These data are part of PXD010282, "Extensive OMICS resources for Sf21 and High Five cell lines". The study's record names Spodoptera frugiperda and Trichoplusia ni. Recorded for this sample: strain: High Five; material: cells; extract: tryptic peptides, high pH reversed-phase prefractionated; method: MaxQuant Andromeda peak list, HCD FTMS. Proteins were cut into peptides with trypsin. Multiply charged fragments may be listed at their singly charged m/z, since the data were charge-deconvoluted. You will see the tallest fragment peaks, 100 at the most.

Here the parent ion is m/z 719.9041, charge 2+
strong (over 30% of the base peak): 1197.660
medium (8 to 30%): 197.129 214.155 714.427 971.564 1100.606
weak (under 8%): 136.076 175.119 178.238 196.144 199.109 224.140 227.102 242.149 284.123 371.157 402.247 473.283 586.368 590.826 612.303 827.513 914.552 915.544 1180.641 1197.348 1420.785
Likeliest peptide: QLPEGSLQIAGVAR
Estimated confidence: 99%
Calculated mass: 1437.7940 Da | Share of listed intensity explained: 89% | Bond coverage: 9 of 13 | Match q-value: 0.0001
Interpreted peaks: 175.119: y1, 199.109: int(PE-CO), 214.155: a2, 224.140: b2-H2O, 227.102: int(PE), 242.149: b2, 284.123: int(PEG), 371.157: int(PEGS), 402.247: y4, 473.283: y5, 586.368: y6, 590.826: y12-NH3²⁺, 612.303: b6, 714.427: y7, 827.513: y8, 971.564: y10, 1100.606: y11, 1180.641: y12-NH3, 1197.660: y12